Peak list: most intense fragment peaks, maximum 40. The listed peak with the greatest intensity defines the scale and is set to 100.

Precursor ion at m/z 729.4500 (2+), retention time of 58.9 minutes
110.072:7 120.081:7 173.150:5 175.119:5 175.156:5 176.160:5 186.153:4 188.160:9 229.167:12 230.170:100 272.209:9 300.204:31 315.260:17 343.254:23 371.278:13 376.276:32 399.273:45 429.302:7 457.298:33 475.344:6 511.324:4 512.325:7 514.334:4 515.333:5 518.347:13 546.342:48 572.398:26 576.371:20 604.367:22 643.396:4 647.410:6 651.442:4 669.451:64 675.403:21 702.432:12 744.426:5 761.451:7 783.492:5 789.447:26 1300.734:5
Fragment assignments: 376.276 = y1 +K(tmt), 475.344 = y2 +V, 572.398 = y3 +P, 669.451 = y4 +P, 783.492 = y5 +N, 343.254 = b1 +(tmt)-L, 457.298 = b2 +N, 604.367 = b3 +F, 675.403 = b4 +A, 789.447 = b5 +N, 651.442 = y4-H2O, 315.260 = a1, 429.302 = a2, 576.371 = a3, 647.410 = a4, 761.451 = a5, 120.081 = immonium F, 230.170 = whole tag
Peptide: (tmt)-LNFANPPVK(tmt), probability 99%
PTMs: a TMT 6/10/11-plex tag on the N-terminus and a TMT 6/10/11-plex tag on K9
Chemical formula: C63[13C]8H114N14[15N]2O16
Calculated mass: 1456.8808 Da
Explained intensity: 62%
Cleavages seen: 8 of 8
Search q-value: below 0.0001
Protein's organism: Mus musculus
Order not shown by the fragments: none

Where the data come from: This sample is of Mus musculus origin. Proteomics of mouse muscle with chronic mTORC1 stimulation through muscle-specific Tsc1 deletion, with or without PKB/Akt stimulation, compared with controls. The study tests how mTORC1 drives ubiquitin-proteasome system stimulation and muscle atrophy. Conditions of this sample: material: skeletal muscle. Cleavage enzyme: trypsin. Spectra from Q Exactive HF.